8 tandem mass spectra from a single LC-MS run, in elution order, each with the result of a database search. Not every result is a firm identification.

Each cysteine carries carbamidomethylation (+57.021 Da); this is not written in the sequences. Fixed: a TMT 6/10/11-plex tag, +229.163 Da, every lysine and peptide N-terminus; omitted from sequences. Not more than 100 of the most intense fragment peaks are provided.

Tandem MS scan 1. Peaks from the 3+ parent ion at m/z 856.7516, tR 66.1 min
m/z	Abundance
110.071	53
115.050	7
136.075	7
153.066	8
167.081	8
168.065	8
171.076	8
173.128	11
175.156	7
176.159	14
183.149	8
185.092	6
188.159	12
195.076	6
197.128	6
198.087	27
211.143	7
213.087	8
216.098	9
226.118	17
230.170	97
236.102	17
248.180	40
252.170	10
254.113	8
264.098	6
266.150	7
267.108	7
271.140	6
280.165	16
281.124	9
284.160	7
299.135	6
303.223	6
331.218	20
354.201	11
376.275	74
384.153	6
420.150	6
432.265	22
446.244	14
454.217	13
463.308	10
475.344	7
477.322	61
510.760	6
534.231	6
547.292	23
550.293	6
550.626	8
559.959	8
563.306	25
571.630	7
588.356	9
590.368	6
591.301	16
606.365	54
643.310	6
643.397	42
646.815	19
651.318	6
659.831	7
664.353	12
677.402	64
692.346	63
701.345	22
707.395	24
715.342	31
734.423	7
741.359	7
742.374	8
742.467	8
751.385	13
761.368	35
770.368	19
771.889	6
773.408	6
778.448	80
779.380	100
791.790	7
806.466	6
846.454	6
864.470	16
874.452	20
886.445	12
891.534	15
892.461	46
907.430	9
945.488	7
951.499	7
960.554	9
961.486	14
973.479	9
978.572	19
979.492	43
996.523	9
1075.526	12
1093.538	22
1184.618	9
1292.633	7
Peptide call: TTMESISNTS[Phospho]TQSLTAETK, low, 50%; or TTMESISNT[Phospho]STQSLTAETK, very low, 20%; or TTMESISNTST[Phospho]QSLTAETK, very low, 20%
Too few site-determining ions to place the modification firmly.
Peak assignments (best match):
  376.275 y1
  477.322 y2
  606.365 y3
  677.402 y4
  778.448 y5
  891.534 y6
  978.572 y7
  331.218 b1
  432.265 b2
  563.306 b3
  692.346 b4
  779.380 b5
  892.461 b6
  979.492 b7
  1093.538 b8
  588.356 y3-H2O
  960.554 y7-H2O
  846.454 y14-H3PO4++
  761.368 b5-H2O
  874.452 b6-H2O
  961.486 b7-H2O
  1075.526 b8-H2O
  303.223 a1
  664.353 a4
  751.385 a5
  864.470 a6
  951.499 a7
  198.087 int NT-H2O
  216.098 int NT
  230.170 whole tag

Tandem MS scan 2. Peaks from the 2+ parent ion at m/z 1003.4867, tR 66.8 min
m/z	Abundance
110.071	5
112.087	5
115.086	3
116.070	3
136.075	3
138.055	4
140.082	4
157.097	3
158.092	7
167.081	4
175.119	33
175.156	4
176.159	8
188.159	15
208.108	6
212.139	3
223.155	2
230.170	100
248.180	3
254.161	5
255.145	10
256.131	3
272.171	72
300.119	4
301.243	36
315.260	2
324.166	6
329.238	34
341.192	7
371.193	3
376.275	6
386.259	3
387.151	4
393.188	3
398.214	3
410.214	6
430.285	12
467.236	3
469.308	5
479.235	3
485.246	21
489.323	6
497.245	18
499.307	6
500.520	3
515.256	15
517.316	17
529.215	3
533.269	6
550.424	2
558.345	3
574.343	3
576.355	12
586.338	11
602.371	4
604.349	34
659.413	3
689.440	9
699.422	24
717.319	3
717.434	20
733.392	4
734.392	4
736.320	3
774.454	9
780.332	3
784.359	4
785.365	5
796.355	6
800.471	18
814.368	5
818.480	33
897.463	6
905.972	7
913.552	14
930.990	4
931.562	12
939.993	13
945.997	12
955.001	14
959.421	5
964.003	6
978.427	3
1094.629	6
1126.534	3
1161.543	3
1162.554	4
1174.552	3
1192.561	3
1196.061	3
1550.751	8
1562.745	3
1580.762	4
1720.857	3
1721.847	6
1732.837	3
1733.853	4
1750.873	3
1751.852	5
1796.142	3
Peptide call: VTSSITIYPSDSSS[Phospho]PR, fairly high, 95%
Peak assignments:
  175.119 y1
  272.171 y2
  329.238 b1
  430.285 b2
  517.316 b3
  604.349 b4
  717.434 b5
  818.480 b6
  931.562 b7
  1094.629 b8
  158.092 y1-NH3
  254.161 y2-H2O
  255.145 y2-NH3
  341.192 y3-H3PO4
  515.256 y5-H3PO4
  717.319 y7-H3PO4
  814.368 y8-H3PO4
  736.320 y13-H2O++
  780.332 y14-NH3++
  499.307 b3-H2O
  586.338 b4-H2O
  699.422 b5-H2O
  800.471 b6-H2O
  913.552 b7-H2O
  301.243 a1
  489.323 a3
  576.355 a4
  689.440 a5
  300.119 int PSD
  387.151 int PSDS
  112.087 Imm-R-NH3
  136.075 Imm-Y
  230.170 whole tag

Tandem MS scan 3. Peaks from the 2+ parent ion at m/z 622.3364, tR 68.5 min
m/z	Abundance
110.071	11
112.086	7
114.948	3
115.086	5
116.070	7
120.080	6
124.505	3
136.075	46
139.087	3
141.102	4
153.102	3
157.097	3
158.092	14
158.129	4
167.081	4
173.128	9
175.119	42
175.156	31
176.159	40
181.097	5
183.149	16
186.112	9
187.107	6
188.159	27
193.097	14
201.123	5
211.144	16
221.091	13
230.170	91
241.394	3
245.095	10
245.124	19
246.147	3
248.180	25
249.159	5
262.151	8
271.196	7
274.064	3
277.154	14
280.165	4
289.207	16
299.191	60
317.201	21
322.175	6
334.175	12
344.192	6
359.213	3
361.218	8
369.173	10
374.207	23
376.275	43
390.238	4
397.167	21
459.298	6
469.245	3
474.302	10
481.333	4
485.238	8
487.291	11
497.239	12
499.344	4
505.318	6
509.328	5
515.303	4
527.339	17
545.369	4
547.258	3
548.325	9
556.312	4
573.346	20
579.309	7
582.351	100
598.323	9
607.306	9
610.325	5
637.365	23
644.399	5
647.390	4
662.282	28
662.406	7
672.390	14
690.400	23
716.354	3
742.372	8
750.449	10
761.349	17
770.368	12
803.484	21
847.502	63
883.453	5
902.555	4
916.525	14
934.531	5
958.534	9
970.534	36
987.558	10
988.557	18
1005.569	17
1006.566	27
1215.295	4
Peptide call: S[Phospho]PLYLVSR, high, 99%
Peak assignments:
  175.119 y1
  262.151 y2
  361.218 y3
  474.302 y4
  637.365 y5
  750.449 y6
  847.502 y7
  397.167 b1
  607.306 b3
  770.368 b4
  883.453 b5
  158.092 y1-NH3
  245.124 y2-NH3
  344.192 y3-NH3
  509.328 b3-H3PO4
  672.390 b4-H3PO4
  369.173 a1
  579.309 a3
  742.372 a4
  573.346 parent-H3PO4++
  374.207 int PLY
  390.238 int LYL
  487.291 int PLYL
  112.086 Imm-R-NH3
  136.075 Imm-Y
  230.170 whole tag

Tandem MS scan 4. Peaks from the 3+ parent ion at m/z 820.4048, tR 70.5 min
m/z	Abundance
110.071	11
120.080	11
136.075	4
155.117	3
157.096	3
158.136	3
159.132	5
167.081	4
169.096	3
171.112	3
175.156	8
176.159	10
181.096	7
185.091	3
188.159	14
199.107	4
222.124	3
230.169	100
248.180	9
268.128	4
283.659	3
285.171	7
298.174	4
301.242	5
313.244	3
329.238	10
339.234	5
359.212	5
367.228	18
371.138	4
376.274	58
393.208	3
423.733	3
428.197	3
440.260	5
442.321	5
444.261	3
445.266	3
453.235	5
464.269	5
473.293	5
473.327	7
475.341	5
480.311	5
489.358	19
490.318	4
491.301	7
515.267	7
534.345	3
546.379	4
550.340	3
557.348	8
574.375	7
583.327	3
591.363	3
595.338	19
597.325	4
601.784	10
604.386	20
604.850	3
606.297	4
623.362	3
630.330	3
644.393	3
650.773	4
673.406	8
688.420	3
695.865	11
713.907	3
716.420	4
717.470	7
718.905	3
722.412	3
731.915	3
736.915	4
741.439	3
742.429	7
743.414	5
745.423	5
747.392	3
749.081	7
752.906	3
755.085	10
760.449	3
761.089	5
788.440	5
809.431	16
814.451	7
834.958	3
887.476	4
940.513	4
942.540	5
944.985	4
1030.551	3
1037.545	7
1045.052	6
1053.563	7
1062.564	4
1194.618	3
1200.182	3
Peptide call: HLDVDLDRQS[Phospho]LSS[Phospho]IDK, fairly high, 90%; or HLDVDLDRQS[Phospho]LS[Phospho]SIDK, very low, 5%
Too few site-determining ions to place the modification firmly.
Peak assignments (best match):
  376.274 y1
  491.301 y2
  604.386 y3
  367.228 b1
  480.311 b2
  595.338 b3
  298.174 b3++
  809.431 b5
  1037.545 b7
  597.325 b8++
  473.293 y2-H2O
  673.406 y4-H3PO4
  695.865 b10-H3PO4++
  339.234 a1
  110.071 Imm-H
  230.169 whole tag

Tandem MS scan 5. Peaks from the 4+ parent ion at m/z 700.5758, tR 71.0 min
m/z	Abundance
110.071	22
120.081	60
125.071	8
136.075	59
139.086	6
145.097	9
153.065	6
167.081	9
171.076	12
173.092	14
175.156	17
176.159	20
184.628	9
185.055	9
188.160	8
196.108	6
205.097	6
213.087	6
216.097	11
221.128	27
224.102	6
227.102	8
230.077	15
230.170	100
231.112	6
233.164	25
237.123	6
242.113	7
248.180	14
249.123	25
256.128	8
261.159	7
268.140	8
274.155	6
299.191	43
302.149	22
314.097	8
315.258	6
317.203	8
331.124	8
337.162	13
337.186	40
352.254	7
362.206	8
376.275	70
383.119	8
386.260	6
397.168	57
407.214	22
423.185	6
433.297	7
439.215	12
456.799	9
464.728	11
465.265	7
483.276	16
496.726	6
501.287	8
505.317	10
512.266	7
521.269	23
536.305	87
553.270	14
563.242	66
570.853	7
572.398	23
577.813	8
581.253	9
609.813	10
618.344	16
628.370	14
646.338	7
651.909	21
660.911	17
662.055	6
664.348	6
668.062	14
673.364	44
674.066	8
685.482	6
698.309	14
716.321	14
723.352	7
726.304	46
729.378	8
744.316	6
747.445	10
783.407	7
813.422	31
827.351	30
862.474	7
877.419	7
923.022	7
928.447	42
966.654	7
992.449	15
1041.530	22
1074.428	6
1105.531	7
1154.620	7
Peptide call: S[Phospho]PSYTNDSTATFIIDGM[Oxidation]HCK, high, 99%
Peak assignments:
  376.275 y1
  536.305 y2
  673.364 y3
  337.186 y3++
  877.419 y5
  439.215 y5++
  992.449 y6
  496.726 y6++
  1105.531 y7
  553.270 y7++
  609.813 y8++
  397.168 b1
  581.253 b3
  744.316 b4
  1074.428 b7
  813.422 y5-CH4SO
  407.214 y5-CH4SO++
  928.447 y6-CH4SO
  464.728 y6-CH4SO++
  1041.530 y7-CH4SO
  521.269 y7-CH4SO++
  1154.620 y8-CH4SO
  577.813 y8-CH4SO++
  483.276 b3-H3PO4
  563.242 b3-H2O
  646.338 b4-H3PO4
  726.304 b4-H2O
  827.351 b5-H2O
  716.321 a4
  145.097 int TA-CO
  173.092 int TA
  216.097 int TN
  221.128 int TF-CO
  230.077 int ND
  231.112 int TF-H2O
  233.164 int FI-CO
  249.123 int TF
  261.159 int FI
  331.124 int TND
  362.206 int TFI
  110.071 Imm-H
  120.081 Imm-F
  136.075 Imm-Y
  230.170 whole tag

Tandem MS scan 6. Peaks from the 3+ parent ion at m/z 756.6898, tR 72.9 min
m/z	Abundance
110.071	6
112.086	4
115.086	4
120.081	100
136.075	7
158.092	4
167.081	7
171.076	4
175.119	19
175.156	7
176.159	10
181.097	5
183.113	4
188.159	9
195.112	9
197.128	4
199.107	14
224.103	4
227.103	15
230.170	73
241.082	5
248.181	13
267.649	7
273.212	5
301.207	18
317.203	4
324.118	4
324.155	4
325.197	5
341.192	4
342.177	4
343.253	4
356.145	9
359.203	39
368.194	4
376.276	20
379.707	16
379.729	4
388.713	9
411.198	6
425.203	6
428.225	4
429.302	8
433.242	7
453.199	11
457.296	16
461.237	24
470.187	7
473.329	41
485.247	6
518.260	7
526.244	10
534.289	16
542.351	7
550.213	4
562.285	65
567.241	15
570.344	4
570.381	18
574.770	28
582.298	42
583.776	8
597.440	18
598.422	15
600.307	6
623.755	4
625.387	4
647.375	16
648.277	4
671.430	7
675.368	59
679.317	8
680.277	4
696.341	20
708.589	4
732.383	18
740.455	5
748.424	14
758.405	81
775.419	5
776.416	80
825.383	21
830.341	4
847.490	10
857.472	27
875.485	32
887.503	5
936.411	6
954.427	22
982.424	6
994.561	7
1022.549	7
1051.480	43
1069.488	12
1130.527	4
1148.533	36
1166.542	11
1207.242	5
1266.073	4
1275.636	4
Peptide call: ACTLTVFPPEENPGS[Phospho]PSR, high, 99%
Peak assignments:
  175.119 y1
  359.203 y3
  680.277 y6
  623.755 y11++
  301.207 b1
  461.237 b2
  562.285 b3
  675.368 b4
  776.416 b5
  875.485 b6
  1022.549 b7
  158.092 y1-NH3
  341.192 y3-H2O
  342.177 y3-NH3
  428.225 y4-H3PO4
  485.247 y5-H3PO4
  582.298 y6-H3PO4
  696.341 y7-H3PO4
  825.383 y8-H3PO4
  954.427 y9-H3PO4
  1051.480 y10-H3PO4
  526.244 y10-H3PO4++
  1148.533 y11-H3PO4
  574.770 y11-H3PO4++
  758.405 b5-H2O
  857.472 b6-H2O
  273.212 a1
  433.242 a2
  534.289 a3
  647.375 a4
  748.424 a5
  847.490 a6
  994.561 a7
  195.112 int PP
  199.107 int PE-CO
  227.103 int PE
  324.155 int PPE
  356.145 int PEE
  453.199 int PPEE
  470.187 int PEEN
  567.241 int PPEEN
  112.086 Imm-R-NH3
  120.081 Imm-F
  230.170 whole tag

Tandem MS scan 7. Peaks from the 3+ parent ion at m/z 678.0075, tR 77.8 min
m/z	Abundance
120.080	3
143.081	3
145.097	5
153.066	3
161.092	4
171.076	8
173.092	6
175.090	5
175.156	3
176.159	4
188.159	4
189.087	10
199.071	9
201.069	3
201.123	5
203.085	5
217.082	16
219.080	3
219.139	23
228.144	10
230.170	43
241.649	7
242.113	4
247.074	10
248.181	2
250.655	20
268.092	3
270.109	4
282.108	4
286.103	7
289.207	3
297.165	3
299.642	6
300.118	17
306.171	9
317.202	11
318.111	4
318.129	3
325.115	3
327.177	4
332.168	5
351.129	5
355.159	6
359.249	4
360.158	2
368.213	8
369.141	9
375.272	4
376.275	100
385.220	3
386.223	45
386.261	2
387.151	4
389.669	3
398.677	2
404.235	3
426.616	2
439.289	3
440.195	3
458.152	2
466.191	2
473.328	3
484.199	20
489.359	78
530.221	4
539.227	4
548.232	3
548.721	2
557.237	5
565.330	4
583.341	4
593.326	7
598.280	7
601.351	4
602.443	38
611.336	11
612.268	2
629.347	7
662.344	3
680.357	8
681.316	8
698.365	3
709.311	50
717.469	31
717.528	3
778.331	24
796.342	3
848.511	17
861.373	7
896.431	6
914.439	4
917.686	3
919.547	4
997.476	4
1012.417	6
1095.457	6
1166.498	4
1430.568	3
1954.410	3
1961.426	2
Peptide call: SS[Phospho]PQSTDTAMDLLK, high, 98%
Peak assignments:
  376.275 y1
  489.359 y2
  602.443 y3
  717.469 y4
  848.511 y5
  919.547 y6
  317.202 b1
  484.199 b2
  709.311 b4
  796.342 b5
  1012.417 b7
  1430.568 b11
  359.249 y1-NH3
  386.223 b2-H3PO4
  466.191 b2-H2O
  611.336 b4-H3PO4
  698.365 b5-H3PO4
  778.331 b5-H2O
  914.439 b7-H3PO4
  1095.457 b8-H2O
  1166.498 b9-H2O
  289.207 a1
  681.316 a4
  145.097 int TA-CO
  161.092 int ST-CO
  171.076 int ST-H2O
  173.092 int TA
  175.090 int AM-CO
  189.087 int ST
  199.071 int TD-H2O
  203.085 int AM
  217.082 int TD
  219.080 int MD-CO
  247.074 int MD
  300.118 int TDT-H2O
  318.111 int AMD
  318.129 int TDT
  360.158 int MDL
  230.170 whole tag

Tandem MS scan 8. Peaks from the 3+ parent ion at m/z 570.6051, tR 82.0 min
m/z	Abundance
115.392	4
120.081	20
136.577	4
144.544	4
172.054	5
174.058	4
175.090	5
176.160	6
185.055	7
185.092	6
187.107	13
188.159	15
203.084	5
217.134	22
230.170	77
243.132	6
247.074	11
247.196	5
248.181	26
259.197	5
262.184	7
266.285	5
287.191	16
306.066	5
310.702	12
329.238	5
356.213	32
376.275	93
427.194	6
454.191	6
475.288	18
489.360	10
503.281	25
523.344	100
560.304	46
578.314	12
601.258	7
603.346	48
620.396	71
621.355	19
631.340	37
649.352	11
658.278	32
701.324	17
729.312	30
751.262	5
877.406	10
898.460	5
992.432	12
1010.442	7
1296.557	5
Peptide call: GS[Phospho]FGAMDDPFK, high, 99%
Peak assignments:
  376.275 y1
  523.344 y2
  620.396 y3
  310.702 y3++
  287.191 b1
  454.191 b2
  601.258 b3
  658.278 b4
  729.312 b5
  356.213 b2-H3PO4
  503.281 b3-H3PO4
  560.304 b4-H3PO4
  631.340 b5-H3PO4
  877.406 b7-H3PO4
  992.432 b8-H3PO4
  259.197 a1
  701.324 a5
  175.090 int AM-CO
  203.084 int AM
  247.074 int MD
  120.081 Imm-F
  230.170 whole tag

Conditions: Origin (species): Homo sapiens. Phosphoproteomics of three human biliary tract cancer cell lines treated briefly with the LAT1 inhibitor JPH203 versus untreated controls. Cells were treated for 15 or 30 minutes to find immediate phosphorylation signaling changes. Sample conditions: material: biliary tract cancer cells; strain: KKU-100; time: 30 min; extract: Fe(III)-IMAC phosphopeptide enrichment. Protein digestion was performed with trypsin. Run on Q Exactive.